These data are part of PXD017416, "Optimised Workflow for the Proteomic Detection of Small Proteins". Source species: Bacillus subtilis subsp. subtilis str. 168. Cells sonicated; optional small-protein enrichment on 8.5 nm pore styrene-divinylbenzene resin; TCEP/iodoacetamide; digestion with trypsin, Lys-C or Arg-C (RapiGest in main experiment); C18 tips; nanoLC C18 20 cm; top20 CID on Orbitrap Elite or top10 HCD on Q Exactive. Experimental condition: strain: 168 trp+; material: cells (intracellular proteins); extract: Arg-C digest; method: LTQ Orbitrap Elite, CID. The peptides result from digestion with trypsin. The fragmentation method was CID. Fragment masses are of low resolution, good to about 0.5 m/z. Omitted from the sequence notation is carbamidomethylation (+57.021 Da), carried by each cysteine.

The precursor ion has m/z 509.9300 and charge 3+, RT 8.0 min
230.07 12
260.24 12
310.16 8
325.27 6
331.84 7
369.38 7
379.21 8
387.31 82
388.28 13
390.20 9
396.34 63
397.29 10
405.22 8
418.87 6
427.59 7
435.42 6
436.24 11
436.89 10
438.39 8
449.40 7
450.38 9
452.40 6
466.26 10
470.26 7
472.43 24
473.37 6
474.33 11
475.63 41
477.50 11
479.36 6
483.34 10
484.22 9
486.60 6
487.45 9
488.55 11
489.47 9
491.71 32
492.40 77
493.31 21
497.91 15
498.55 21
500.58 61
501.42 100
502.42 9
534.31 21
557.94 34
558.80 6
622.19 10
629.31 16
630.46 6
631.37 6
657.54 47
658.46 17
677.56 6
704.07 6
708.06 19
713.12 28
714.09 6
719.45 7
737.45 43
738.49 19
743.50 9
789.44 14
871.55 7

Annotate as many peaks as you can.
331.84  y5++
396.34  y6++
405.22  y3
472.43  y12+++
497.91  b9++
534.31  y4
557.94  y9++
622.19  y10++ or b6
657.54  y11++
677.56  b12++
708.06  y12++
719.45  b7-H2O
737.45  b7
738.49  b7 isotope

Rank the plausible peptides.
LTAKHADEKETER (99%)

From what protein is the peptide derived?
Putative competence-damage inducible protein (cinA, P46323), residues 226 to 238.